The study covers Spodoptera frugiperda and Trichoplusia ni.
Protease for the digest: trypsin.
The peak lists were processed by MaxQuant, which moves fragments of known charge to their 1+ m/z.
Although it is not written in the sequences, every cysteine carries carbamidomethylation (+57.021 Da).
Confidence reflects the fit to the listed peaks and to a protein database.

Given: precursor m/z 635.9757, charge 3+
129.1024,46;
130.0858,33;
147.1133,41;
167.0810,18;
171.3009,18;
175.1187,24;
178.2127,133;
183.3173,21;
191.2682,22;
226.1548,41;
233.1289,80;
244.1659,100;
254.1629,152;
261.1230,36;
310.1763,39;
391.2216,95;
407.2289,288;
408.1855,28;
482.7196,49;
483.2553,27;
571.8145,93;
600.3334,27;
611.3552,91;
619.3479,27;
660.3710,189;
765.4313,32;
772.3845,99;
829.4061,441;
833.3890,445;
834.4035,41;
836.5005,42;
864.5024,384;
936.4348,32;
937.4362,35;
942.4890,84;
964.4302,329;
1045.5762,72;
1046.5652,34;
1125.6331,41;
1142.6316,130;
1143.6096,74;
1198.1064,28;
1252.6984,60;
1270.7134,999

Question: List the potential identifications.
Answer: RPHPESEMLGGDLDQPK
Probability correct: 0.99

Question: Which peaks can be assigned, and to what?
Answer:
| m/z | ion |
|---|---|
| 147.1133 | y1 |
| 244.1659 | y2 |
| 600.3334 | y5 |
| 772.3845 | y7 |
| 829.4061 | y8 |
| 942.4890 | y9 |
| 254.1629 | b2 |
| 391.2216 | b3 |
| 833.3890 | b7 |
| 964.4302 | b8 |
| 482.7196 | b8 2+ |
| 129.1024 | y1-H2O |
| 130.0858 | y1-NH3 |
| 226.1548 | y2-H2O |
| 936.4348 | a8 |
| 937.4362 | a8 13C |

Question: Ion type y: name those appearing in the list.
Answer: y1, y2, y5, y7, y8 and y9.

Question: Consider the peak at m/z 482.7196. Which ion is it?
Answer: The peak at m/z 482.7196 is assigned to b8 2+, which represents the first 8 residues (RPHPESEM), charge 2+.